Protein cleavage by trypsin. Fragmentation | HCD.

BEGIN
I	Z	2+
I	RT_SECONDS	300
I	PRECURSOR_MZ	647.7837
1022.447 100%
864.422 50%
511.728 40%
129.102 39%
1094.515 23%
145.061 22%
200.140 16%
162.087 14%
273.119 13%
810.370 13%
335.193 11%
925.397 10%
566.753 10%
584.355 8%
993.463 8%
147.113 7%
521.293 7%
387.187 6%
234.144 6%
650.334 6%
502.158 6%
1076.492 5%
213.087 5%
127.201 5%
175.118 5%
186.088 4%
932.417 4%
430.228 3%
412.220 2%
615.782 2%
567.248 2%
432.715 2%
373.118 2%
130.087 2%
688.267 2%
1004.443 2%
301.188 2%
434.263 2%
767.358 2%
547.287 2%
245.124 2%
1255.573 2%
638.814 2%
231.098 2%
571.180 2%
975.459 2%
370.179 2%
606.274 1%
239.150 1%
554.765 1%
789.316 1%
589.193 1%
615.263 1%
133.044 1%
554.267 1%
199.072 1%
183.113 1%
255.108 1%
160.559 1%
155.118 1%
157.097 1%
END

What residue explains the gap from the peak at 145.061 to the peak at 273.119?
Gap: 128.058 | Match: glutamine (Q) | Residue mass: 128.059

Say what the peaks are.
y1-H2O = 129.102, y1-NH3 = 130.087, Imm-C(cam) = 133.044, b2 = 145.061, y1 = 147.113, int. GQ = 186.088, int. PD = 213.087, y2 = 234.144, a3 = 245.124, b3-H2O = 255.108, b3 = 273.119, y3 = 335.193, b4 = 370.179, int. PDC(cam) = 373.118, y4 = 434.263, int. PDC(cam)E = 502.158, y9(2+) = 511.728, y5 = 521.293, y10-H2O(2+) = 566.753, y10-NH3(2+) = 567.248, int. PDC(cam)ES = 589.193, y6 = 650.334, y7 = 810.370, y8 = 925.397, y9-H2O = 1004.443, y9 = 1022.447

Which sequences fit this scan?
#1 SGQPDC(cam)ESVTSK	firm
Another precursor seems to contribute: AKTEPGYGESVR (2+, m/z 647.33): y1 = 175.118, b2 = 200.140, b3 = 301.188, b4 = 430.228, y5 = 547.287, y8 = 864.422, y9 = 993.463, y10 = 1094.515